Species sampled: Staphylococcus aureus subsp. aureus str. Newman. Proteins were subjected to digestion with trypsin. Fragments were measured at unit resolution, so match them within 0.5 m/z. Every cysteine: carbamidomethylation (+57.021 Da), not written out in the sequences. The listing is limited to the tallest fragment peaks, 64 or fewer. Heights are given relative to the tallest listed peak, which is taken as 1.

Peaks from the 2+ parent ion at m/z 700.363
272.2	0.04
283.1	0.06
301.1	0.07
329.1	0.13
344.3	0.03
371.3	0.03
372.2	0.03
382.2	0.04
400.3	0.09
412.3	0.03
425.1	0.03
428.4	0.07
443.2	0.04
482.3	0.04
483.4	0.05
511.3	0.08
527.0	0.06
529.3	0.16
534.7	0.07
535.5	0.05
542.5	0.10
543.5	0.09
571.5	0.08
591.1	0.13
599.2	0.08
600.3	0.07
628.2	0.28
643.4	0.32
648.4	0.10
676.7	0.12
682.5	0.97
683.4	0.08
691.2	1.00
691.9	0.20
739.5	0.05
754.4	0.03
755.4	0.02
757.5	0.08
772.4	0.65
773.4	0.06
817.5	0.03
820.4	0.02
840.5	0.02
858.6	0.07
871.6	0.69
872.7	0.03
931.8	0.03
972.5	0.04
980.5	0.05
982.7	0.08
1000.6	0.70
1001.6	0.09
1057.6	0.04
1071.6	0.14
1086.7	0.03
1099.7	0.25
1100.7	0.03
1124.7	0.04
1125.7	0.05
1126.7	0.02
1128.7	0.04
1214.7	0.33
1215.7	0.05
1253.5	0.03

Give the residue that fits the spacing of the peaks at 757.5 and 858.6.
The difference is 101.1, which corresponds to threonine (T), residue mass 101.0.

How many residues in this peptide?
The peptide is 13 residues long.

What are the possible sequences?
{"GKDVEVETNVGPR": 0.99}

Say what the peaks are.
691.2 -> precursor-18^2, 1000.6 -> y9, 871.6 -> y8, 772.4 -> y7, 1214.7 -> y11, 643.4 -> y6, 628.2 -> b6, 1099.7 -> y10, 529.3 -> b5, 1071.6 -> b10, 329.1 -> y3, 542.5 -> y5, 1001.6 -> y9+i, 400.3 -> b4, 511.3 -> b5-18, 757.5 -> b7, 301.1 -> b3, 858.6 -> b8, 428.4 -> y4, 283.1 -> b3-18, 773.4 -> y7+i, 1215.7 -> y11+i, 739.5 -> b7-18, 1128.7 -> b11, 972.5 -> b9, 272.2 -> y2, 382.2 -> b4-18, 754.4 -> y7-18, 872.7 -> y8+i, 840.5 -> b8-18

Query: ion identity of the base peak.
Identity of m/z 691.2: precursor-18^2 - the whole peptide after loss of water.

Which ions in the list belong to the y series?
y2, y3, y4, y5, y6, y7, y8, y9, y10 and y11.